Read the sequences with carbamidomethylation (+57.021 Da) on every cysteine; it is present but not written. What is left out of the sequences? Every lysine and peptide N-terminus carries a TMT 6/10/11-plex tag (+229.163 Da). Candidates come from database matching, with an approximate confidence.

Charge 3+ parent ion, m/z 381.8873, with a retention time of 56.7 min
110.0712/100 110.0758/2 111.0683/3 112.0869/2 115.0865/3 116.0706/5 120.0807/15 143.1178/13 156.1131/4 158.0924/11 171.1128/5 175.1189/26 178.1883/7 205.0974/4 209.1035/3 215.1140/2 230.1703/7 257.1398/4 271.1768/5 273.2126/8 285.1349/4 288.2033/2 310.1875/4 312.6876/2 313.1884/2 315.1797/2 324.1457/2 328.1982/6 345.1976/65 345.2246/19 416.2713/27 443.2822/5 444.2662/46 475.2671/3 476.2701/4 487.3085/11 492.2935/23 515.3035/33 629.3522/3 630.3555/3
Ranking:
1. DVAHFGIR (very high)
Intensity explained: 90%
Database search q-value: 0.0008
Protein: Retinol dehydrogenase 5 (RDH5, Q92781)
Observed mass: 1142.640 Da
Order taken from the database: none
Peak identities:
175.1189  y(1) +R
288.2033  y(2) +I
345.2246  y(3) +G
492.2935  y(4) +F
629.3522  y(5) +H
315.1797  y(5)++
345.1976  b(1) +D
444.2662  b(2) +V
515.3035  b(3) +A
158.0924  y(1)-NH3
271.1768  y(2)-NH3
328.1982  y(3)-NH3
475.2671  y(4)-NH3
476.2701  b(7)-H2O++
416.2713  a(2)
487.3085  a(3)
143.1178  internal VA-CO
171.1128  internal VA
205.0974  internal FG
209.1035  internal AH
257.1398  internal HF-CO
285.1349  internal HF
110.0712  immonium H
112.0869  immonium R-NH3
120.0807  immonium F
230.1703  whole tag

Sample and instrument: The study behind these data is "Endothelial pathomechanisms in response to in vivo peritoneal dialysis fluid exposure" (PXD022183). Origin (species): Homo sapiens. Protease for the digest: trypsin. Precursors were fragmented using HCD; instrument: Q Exactive.